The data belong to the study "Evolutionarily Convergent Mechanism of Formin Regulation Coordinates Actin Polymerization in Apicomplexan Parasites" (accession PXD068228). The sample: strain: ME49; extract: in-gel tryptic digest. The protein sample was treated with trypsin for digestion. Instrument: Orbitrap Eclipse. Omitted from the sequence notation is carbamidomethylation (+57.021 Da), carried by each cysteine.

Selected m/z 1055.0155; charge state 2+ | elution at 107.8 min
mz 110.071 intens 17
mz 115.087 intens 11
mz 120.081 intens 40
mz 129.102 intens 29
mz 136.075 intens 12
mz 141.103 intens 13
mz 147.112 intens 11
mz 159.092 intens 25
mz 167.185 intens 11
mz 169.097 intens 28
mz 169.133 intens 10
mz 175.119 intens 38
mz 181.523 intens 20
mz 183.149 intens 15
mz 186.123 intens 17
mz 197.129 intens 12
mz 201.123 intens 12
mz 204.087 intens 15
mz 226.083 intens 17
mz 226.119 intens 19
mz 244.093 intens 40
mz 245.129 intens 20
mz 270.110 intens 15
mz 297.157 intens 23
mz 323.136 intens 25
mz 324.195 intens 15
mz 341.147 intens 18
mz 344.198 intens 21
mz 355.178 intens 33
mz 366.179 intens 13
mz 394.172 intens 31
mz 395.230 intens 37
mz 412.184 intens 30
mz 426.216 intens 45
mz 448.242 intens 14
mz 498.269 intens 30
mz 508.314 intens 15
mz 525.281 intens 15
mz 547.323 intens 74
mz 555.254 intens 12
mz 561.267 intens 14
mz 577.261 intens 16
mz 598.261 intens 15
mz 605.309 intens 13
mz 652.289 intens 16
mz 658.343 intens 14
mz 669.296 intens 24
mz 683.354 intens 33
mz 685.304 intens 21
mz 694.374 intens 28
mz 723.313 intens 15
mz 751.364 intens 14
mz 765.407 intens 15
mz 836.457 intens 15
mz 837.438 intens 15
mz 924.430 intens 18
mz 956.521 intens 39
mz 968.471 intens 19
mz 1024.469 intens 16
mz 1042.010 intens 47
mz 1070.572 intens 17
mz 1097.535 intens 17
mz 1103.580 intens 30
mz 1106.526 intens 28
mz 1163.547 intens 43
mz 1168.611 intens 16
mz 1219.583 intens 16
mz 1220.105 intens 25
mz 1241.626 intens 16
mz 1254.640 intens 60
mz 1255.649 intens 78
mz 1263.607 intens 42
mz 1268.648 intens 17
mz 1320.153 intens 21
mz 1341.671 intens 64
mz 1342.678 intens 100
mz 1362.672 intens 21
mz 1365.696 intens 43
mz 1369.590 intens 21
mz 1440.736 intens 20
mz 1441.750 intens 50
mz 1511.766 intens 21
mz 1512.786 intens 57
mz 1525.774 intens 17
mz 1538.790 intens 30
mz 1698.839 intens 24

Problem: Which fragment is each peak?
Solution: 120.081 -> imm F, 129.102 -> y1-H2O, 147.112 -> y1, 159.092 -> imm W, 201.123 -> y2-NH3, 226.083 -> b2-H2O, 244.093 -> b2, 323.136 -> b3-H2O, 341.147 -> b3, 355.178 -> PAW internal, 394.172 -> b4-H2O, 412.184 -> b4, 426.216 -> PAWA internal, 448.242 -> y4, 525.281 -> PAWAV internal, 561.267 -> PSSFAA internal, 598.261 -> b5, 669.296 -> b6, 694.374 -> y6, 765.407 -> y7, 836.457 -> y8, 1070.572 -> y10, 1254.640 -> y12, 1255.649 -> y12+i, 1341.671 -> y13, 1342.678 -> y13+i, 1440.736 -> y14, 1511.766 -> y15

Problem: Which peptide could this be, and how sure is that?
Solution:
1. ENPAWAVSPSSFAAFVETAK 0.99

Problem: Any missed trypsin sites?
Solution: None present.